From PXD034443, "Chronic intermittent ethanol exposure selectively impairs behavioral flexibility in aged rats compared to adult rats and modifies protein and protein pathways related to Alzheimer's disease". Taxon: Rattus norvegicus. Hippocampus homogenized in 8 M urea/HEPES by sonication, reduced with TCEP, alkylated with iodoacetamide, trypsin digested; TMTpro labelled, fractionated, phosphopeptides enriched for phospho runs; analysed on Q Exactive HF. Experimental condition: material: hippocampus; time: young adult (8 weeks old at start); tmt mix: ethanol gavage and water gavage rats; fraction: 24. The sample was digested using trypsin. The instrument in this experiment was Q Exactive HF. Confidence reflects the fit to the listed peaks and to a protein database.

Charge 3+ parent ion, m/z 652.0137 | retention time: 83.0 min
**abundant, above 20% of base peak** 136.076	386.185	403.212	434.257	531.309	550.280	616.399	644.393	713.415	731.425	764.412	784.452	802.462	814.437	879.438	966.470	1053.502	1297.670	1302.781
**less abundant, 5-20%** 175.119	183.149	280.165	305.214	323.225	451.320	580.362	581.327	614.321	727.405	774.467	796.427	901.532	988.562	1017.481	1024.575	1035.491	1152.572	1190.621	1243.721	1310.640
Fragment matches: y1 (175.12), intact tag (305.21), y3-NH3 (386.19), y3 (403.21), b1 (434.26), b2 (531.31), y4 (550.28), a3 (616.40), b3 (644.39), b4-H2O (713.42), b4 (731.43), y6 (764.41), a5 (774.47), b5-H2O (784.45), b5 (802.46), y7 (879.44), b6 (901.53), y8 (966.47), b7 (988.56), y9-H2O (1035.49), y9 (1053.50), y10 (1152.57), b9 (1190.62), y12 (1310.64)
Best match: [TMTpro]-EPISAVSSDITFPMR
Match probability: 99%
Other contenders: none found
Modifications: a TMTpro tag on the N-terminus
Monoisotopic mass: 1953.0202 Da
Mass error: -0.5 ppm
Bonds covered: 12 of 14
Species: Rattus norvegicus
Measured neutral mass: 1953.019 Da